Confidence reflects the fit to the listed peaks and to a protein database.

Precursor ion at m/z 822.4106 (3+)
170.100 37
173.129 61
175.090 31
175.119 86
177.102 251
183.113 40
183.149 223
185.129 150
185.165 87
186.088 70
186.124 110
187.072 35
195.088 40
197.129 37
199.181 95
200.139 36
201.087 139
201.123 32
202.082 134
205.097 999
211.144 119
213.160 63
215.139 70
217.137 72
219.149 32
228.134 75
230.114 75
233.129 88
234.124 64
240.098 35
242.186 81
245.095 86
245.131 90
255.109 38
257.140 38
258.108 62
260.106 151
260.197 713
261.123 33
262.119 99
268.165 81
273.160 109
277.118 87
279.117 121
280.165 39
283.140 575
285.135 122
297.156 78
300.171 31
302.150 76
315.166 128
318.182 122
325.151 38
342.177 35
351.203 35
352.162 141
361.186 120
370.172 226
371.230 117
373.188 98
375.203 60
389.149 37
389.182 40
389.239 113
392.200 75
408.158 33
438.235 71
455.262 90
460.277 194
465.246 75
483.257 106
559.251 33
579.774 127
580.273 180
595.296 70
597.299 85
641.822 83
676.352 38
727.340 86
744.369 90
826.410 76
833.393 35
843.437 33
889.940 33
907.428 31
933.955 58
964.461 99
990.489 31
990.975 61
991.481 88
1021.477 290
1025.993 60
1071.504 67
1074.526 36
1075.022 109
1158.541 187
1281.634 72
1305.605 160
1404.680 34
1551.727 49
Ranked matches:
1. FGLPANSLNFVFHGGSGSSEAEIK (0.99)
Elemental formula: C111H165N29O35
Calculated monoisotopic mass: 2464.2023 Da
Error: +3.1 ppm
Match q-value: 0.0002
Protein: Fructose-bisphosphate aldolase (fbaA, A0A191W1B9)
Position in protein: 252-275
Organism: Vibrio anguillarum
Observed mass: 2464.210 Da
Annotation:
y2	260.197
y3	389.239
y4	460.277
y6	676.352
y9	907.428
y10	964.461
y11	1021.477
y12	1158.541
y12²⁺	579.774
y13	1305.605
y14	1404.680
y15	1551.727
y16²⁺	833.393
y17²⁺	889.940
y19²⁺	990.489
y20²⁺	1025.993
y21²⁺	1074.526
b2	205.097
b3	318.182
y2-H2O	242.186
y3-H2O	371.230
y7-H2O²⁺	373.188
b3-H2O	300.171
a2	177.102
internal GGS	202.082
internal GLP	268.165
internal PAN	283.140
internal NSL-H2O	297.156
internal NSL	315.166
internal NFV	361.186
internal PANS	370.172
internal LNF	375.203
internal PANSL	483.257
internal PANSLN	597.299
y12²⁺+i	580.273

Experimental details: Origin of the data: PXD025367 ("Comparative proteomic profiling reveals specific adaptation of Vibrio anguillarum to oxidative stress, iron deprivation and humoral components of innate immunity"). Material from Vibrio anguillarum was analysed. The proteins were cleaved with trypsin. Data were collected with HCD fragmentation on Q Exactive.